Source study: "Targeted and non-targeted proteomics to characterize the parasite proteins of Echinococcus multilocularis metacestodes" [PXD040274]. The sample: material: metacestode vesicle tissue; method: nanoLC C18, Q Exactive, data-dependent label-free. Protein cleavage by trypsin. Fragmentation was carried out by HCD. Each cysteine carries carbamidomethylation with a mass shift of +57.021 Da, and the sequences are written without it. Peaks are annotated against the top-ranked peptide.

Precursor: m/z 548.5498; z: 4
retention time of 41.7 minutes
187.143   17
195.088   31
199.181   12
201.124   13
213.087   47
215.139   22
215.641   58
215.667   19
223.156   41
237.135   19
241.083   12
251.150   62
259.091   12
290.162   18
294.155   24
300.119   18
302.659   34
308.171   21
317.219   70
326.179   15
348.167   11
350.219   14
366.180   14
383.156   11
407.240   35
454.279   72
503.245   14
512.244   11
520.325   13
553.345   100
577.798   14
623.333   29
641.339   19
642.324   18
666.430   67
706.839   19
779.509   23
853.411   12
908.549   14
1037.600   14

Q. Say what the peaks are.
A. 553.345 = y5, 454.279 = y4, 317.219 = y3, 666.430 = y6, 251.150 = b2, 213.087 = int. PD, 223.156 = a2, 407.240 = int. IVHG, 195.088 = int. HG, 623.333 = b5-H2O, 294.155 = int. VHG, 779.509 = y7, 215.139 = int. TL, 308.171 = int. HGL, 237.135 = int. VH, 641.339 = b5, 706.839 = b12++, 642.324 = b11++, 300.119 = int. PDS, 187.143 = int. TL-CO, 366.180 = b3, 577.798 = b10++, 1037.600 = y9, 350.219 = int. IVH, 908.549 = y8, 259.091 = int. EE, 853.411 = b7, 241.083 = int. EE-H2O, 512.244 = b9-H2O++, 348.167 = b3-H2O

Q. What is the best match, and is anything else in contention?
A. HLDKFPDSTLEELIVHGLK
Confidence: confident, 99%
Alternative assignments: n/a

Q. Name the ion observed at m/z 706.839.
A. For m/z 706.839, the assignment is b12++: the first 12 residues (HLDKFPDSTLEE), charge 2+.

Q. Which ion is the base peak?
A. The peak at m/z 553.345 is the ion y5, which here means the last 5 residues (VHGLK), charge 1+.

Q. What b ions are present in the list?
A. b2, b3, b5, b7, b10, b11 and b12.

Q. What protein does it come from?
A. Proteasome subunit alpha type (EmuJ_000750500, A0A068Y9N0), residues 175 to 193.